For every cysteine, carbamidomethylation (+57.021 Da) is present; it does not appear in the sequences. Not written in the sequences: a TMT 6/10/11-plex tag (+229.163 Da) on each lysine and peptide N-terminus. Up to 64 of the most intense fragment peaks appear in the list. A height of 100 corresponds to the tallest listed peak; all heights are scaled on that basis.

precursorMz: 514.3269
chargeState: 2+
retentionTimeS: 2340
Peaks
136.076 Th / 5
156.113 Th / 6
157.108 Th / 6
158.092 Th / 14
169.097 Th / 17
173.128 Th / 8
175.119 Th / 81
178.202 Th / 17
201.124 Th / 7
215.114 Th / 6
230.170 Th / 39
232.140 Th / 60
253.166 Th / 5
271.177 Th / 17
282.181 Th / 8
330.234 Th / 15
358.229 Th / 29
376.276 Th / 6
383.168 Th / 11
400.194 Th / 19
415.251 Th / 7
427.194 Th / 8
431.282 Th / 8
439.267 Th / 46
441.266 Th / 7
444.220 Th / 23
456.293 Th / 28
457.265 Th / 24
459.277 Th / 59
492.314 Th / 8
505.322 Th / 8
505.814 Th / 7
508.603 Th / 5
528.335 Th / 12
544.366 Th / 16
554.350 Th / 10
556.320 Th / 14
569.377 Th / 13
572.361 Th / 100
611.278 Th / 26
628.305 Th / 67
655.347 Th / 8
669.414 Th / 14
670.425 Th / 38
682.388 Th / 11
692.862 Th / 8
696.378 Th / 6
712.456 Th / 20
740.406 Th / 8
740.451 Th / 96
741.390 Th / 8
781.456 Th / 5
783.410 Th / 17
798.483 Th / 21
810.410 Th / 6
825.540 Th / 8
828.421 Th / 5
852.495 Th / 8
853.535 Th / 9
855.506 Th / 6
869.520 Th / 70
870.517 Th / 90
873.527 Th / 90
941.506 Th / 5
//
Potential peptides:
#1 QTLPAIR (99%)
Chemical formula: C43[13C]4H83N12[15N]O12; Calculated monoisotopic mass: 1026.6389 Da; Mass error: +0.4 ppm; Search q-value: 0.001; Source protein: Formimidoyltransferase-cyclodeaminase (Ftcd, Q91XD4); Residues: 136-142; Organism: Mus musculus; Precursor neutral mass: 1026.639 Da
Annotated peaks: 175.119 is y1; 456.293 is y4; 569.377 is y5; 670.425 is y6; 358.229 is b1; 459.277 is b2; 572.361 is b3; 669.414 is b4; 740.451 is b5; 853.535 is b6; 157.108 is y1-H2O; 158.092 is y1-NH3; 271.177 is y2-NH3; 439.267 is y4-NH3; 441.266 is b2-H2O; 554.350 is b3-H2O; 330.234 is a1; 431.282 is a2; 544.366 is a3; 712.456 is a5; 825.540 is a6; 505.322 is prec-H2O++; 505.814 is prec-NH3++; 169.097 is internal-PA; 282.181 is internal-LPA; 230.170 is whole tag

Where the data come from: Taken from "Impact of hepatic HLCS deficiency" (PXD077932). Taxonomy: Mus musculus. Experimental condition: run type: fraction series; material: liver; genotype: Hlcs floxed; time: 24 h fasted; tmt mix: eGFP-injected control and iCre-injected Hlcs liver knockout; fraction: 13. Enzyme used for proteolysis: trypsin. How were the spectra acquired? On Orbitrap Fusion Lumos, using HCD.